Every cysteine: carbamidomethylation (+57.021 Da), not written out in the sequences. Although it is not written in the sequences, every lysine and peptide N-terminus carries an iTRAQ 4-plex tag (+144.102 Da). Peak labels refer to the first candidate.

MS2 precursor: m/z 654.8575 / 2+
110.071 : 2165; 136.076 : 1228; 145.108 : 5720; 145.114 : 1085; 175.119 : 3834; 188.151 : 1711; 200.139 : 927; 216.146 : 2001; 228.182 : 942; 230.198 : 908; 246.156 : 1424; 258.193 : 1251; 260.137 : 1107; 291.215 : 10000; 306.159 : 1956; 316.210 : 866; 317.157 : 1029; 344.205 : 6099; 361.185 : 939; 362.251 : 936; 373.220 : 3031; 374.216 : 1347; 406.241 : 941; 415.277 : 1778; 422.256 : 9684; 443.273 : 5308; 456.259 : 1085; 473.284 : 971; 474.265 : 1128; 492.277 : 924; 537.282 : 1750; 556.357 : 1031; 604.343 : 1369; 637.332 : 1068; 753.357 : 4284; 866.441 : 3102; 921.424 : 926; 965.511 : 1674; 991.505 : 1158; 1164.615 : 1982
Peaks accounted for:
291.215 y1
422.256 y2
344.205 b2
145.108 cleaved tag
443.273 b3
753.357 y5
866.441 y6
216.146 b1
415.277 a3
537.282 y3
188.151 a1
965.511 y7
556.357 b4
316.210 a2
Candidate: AQVISEDMK - 99%
Mods: only the fixed ones; Elemental formula: C50[13C]6H97N13[15N]2O18S; Theoretical neutral mass: 1307.6999 Da; Precursor mass error: +0.4 ppm; Bonds covered: 7 of 8; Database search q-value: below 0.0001; Taxon: Mus musculus; Observed mass: 1307.700 Da

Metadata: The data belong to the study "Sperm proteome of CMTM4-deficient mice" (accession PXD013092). Sample source (organism): Mus musculus. The protein sample was treated with trypsin for digestion. Analysis was carried out on Q Exactive.